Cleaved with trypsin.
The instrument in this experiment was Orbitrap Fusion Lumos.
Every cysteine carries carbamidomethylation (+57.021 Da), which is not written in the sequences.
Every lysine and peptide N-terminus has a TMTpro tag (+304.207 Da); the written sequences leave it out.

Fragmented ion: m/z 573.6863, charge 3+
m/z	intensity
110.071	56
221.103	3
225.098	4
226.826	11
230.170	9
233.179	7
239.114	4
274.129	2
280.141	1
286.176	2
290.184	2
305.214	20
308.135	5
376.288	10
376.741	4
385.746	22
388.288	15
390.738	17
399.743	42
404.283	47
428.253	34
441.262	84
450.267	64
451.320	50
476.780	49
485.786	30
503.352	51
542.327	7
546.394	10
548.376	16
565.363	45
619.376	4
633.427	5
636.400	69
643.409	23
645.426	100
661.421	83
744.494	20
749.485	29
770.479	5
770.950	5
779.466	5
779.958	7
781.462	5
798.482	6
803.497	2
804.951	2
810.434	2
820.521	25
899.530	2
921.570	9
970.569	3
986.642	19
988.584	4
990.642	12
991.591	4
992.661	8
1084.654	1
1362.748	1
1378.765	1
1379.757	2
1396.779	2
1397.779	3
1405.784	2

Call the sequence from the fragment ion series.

Precursor (3+) at m/z 573.6863: neutral mass 1718.037 Da.

In the y series, reading runs from the C-terminus and begins at water plus a proton (19.018):
y1 451.320: +432.302 = K(+304.21)
y2 565.363: +114.043 = N
y3 636.400: +71.037 = A
y4 749.485: +113.085 = L/I
y5 820.521: +71.036 = A
y6 921.570: +101.049 = T
From the end of the y ladder to the whole peptide (MH+): 797.47 = residues left unassigned

b series, N-terminal residue first, counted from a proton (1.007):
b ion 661.421: +660.414 = residues left unassigned
b ion 798.482: +137.061 = H
b ion 899.530: +101.048 = T
b ion 970.569: +71.039 = A

That gives <660.414>HTALANK; these steps do not settle the rest. I and L are not distinguished.

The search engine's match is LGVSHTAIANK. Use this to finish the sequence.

(tmtpro)-LGVS weighs 660.413, for the gap of 660.414.
The whole peptide comes to 1718.034 Da, against 1718.037 measured.

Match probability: 99%
What each peak is: immonium H 110.071, internal-HT-H2O 221.103, internal-SH 225.098, internal-HT 239.114, internal-TAI 286.176, whole tag 305.214, b5-H2O++ 390.738, b5++ 399.743, b6-H2O++ 441.262, b6++ 450.267, y1+ 451.320, b7-H2O++ 476.780, b7++ 485.786, b8++ 542.327, a3+ 546.394, y2+ 565.363, y3-NH3+ 619.376, a4+ 633.427, y3+ 636.400, b4-H2O+ 643.409, b4+ 661.421, y4+ 749.485, a5+ 770.479, b5+ 798.482, y5-NH3+ 803.497, y5+ 820.521, b6+ 899.530, y6+ 921.570, b7+ 970.569